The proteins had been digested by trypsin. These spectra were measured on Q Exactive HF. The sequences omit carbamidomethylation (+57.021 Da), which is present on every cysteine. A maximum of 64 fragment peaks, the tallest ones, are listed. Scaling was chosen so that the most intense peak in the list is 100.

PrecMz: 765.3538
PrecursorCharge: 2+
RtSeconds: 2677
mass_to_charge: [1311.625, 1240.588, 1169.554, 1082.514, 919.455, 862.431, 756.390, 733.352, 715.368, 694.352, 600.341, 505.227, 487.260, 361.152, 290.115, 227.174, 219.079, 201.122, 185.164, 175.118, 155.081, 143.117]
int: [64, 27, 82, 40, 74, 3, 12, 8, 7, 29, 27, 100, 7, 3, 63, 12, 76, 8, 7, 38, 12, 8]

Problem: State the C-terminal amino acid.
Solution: R, arginine.

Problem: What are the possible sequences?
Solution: AM[Oxidation]AASYGFDISGPAR (0.99)

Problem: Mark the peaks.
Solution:
b2-CH4SO: 155.08
y1: 175.12
internal IS: 201.12
b2: 219.08
b3: 290.12
b4: 361.15
y5: 487.26
y6: 600.34
y7: 715.37
parent-CH4SO²⁺: 733.35
y8: 862.43
y9: 919.46
y10: 1082.51
y11: 1169.55
y12: 1240.59
y13: 1311.63

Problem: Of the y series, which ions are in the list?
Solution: y1, y5, y6, y7, y8, y9, y10, y11, y12 and y13.

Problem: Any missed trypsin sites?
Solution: No, none.

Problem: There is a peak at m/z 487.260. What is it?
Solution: You are looking at y5 at m/z 487.260, which corresponds to the last 5 residues (SGPAR), charge 1+.